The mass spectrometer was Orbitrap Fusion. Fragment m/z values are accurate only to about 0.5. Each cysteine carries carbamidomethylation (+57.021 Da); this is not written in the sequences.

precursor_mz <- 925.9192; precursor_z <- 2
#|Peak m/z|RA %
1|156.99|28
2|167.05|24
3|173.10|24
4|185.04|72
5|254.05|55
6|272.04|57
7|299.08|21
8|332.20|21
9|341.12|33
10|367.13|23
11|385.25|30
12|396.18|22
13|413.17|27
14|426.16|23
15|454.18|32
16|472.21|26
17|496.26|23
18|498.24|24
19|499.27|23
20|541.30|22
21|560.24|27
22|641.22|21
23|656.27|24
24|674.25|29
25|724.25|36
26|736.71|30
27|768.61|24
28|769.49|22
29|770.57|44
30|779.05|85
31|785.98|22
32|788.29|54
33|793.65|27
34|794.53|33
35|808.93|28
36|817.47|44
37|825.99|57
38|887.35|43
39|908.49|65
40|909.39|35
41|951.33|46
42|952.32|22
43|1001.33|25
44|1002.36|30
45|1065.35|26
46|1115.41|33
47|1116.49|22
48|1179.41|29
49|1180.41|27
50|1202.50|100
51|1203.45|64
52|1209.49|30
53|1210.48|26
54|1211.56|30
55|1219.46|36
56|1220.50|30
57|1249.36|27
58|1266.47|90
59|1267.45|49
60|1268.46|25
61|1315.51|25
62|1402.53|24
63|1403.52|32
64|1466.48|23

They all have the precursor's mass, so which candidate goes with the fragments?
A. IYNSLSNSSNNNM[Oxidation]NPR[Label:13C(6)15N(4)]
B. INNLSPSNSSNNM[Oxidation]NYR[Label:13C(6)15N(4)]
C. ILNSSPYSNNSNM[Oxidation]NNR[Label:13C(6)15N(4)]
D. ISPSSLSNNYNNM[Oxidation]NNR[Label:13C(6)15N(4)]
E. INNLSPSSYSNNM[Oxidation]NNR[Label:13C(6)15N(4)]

Option D. Count of matched b and y ions: 3 for A, 1 for B, 6 for C, 15 for D and 6 for E.

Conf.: 0.99
What each peak is: 1266.47 -> y(10), 185.04 -> y(1), 825.99 -> y(14) 2+, 788.29 -> y(6), 1267.45 -> y(10) 13C, 951.33 -> y(7), 454.18 -> b(5)-H2O, 385.25 -> b(4), 674.25 -> y(5), 1179.41 -> y(9), 413.17 -> y(3), 1180.41 -> y(9) 13C, 560.24 -> y(4), 1249.36 -> y(10)-NH3, 1065.35 -> y(8), 472.21 -> b(5), 167.05 -> y(1)-H2O, 656.27 -> y(5)-H2O, 173.10 -> a(2), 367.13 -> b(4)-H2O, 1466.48 -> y(12), 952.32 -> y(7) 13C, 396.18 -> y(3)-NH3, 299.08 -> y(2)